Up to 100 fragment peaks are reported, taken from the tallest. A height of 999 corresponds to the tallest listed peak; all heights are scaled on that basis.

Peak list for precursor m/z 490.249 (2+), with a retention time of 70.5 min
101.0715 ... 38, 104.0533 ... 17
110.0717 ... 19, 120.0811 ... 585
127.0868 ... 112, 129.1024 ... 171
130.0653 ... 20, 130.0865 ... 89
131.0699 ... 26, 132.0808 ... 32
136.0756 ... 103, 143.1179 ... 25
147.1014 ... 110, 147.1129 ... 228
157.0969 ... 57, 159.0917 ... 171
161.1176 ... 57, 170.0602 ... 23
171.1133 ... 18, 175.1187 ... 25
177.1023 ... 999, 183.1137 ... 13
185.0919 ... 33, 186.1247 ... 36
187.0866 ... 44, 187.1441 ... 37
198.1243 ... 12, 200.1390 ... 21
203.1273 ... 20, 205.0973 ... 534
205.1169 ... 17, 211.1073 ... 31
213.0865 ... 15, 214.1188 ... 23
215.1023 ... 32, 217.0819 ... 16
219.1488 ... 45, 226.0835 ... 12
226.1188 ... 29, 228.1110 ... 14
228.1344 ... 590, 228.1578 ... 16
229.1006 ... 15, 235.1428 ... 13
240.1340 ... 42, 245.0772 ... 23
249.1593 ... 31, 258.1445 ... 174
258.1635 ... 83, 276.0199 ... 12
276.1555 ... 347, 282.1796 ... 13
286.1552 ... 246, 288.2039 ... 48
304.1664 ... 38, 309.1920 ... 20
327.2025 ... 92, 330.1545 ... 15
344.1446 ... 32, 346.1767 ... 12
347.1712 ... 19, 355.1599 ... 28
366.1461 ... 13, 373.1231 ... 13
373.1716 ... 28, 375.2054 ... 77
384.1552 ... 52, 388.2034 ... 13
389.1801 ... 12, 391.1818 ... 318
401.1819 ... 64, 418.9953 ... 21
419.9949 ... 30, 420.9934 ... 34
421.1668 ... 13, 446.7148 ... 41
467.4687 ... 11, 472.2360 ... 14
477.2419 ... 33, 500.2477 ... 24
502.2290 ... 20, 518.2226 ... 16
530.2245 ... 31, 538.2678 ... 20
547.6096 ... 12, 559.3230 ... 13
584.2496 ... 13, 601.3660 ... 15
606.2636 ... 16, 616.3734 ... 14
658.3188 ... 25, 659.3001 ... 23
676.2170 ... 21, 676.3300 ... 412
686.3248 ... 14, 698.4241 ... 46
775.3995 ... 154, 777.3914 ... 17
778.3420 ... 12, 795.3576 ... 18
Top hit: GFVWVDEK
Estimated confidence: 0.95
Runners-up: none in contention
Modifications: none
Chemical formula: C47H66N10O13
Theoretical neutral mass: 978.4811 Da
Protein's organism: Chlamydomonas reinhardtii
Measured neutral mass: 978.483 Da
Ions assigned: 147.1129 = y1; 276.1555 = y2; 391.1818 = y3; 676.3300 = y5; 775.3995 = y6; 388.2034 = y6^2; 205.0973 = b2; 304.1664 = b3; 129.1024 = y1-18; 130.0865 = y1-17; 258.1445 = y2-18; 373.1716 = y3-18; 658.3188 = y5-18; 659.3001 = y5-17; 330.1545 = y5-17^2; 187.0866 = b2-18; 286.1552 = b3-18; 472.2360 = b4-18; 686.3248 = b6-18; 177.1023 = a2; 215.1023 = int(VD); 217.0819 = int(DE-28); 245.0772 = int(DE); 344.1446 = int(VDE); 401.1819 = int(WVD); 500.2477 = int(VWVD); 530.2245 = int(WVDE); 120.0811 = imm. F; 159.0917 = imm. W

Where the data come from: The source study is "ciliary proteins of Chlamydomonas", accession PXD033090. The biological source of the sample is Chlamydomonas reinhardtii. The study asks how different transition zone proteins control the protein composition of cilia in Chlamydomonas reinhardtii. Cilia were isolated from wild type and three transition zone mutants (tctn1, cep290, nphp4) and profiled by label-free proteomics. Sample details: strain: 21gr (CC-1690, mt+); genotype: wild type; material: cilia. Protease: trypsin. Instrument and fragmentation method: Q Exactive HF, HCD.